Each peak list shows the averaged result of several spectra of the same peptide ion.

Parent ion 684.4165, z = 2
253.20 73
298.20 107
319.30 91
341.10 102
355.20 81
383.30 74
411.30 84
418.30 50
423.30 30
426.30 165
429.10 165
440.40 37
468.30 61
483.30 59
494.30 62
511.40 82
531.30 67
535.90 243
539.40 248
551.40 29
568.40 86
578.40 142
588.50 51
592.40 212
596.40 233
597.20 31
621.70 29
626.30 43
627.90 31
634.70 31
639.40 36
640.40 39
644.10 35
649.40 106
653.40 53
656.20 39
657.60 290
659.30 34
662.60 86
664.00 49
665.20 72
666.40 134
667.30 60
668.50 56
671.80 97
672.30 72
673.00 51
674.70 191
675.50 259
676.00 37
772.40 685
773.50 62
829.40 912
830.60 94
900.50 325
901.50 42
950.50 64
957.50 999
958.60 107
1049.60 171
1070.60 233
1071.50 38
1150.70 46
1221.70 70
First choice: IAIIGAGPSGLVTAK (confidence 0.99)
Mods: none | Chemical formula: C62H110N16O18 | Explained intensity: 68% | Bond coverage: 13 of 14 | Residues the ladder does not order: P8-S9
Matched peaks: 298.20 [b(3)] | 319.30 [y(3)] | 383.30 [a(4)] | 411.30 [b(4)] | 418.30 [y(4)] | 440.40 [a(5)] | 468.30 [b(5)] | 511.40 [a(6)] | 531.30 [y(5)] | 535.90 [y(12)²⁺] | 539.40 [b(6)] | 568.40 [a(7)] | 578.40 [b(7)-H2O] | 588.50 [y(6)] | 592.40 [y(13)²⁺] | 596.40 [b(7)] | 627.90 [y(14)²⁺] | 772.40 [y(8)] | 773.50 [y(8) M+1] | 829.40 [y(9)] | 830.60 [y(9) M+1] | 900.50 [y(10)] | 901.50 [y(10) M+1] | 950.50 [b(11)] | 957.50 [y(11)] | 958.60 [y(11) M+1] | 1049.60 [b(12)] | 1070.60 [y(12)] | 1071.50 [y(12) M+1] | 1150.70 [b(13)] | 1221.70 [b(14)]

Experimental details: Biological source: Schizosaccharomyces pombe. Fragmented using CID. Expect fragment mass errors of up to 0.5 m/z.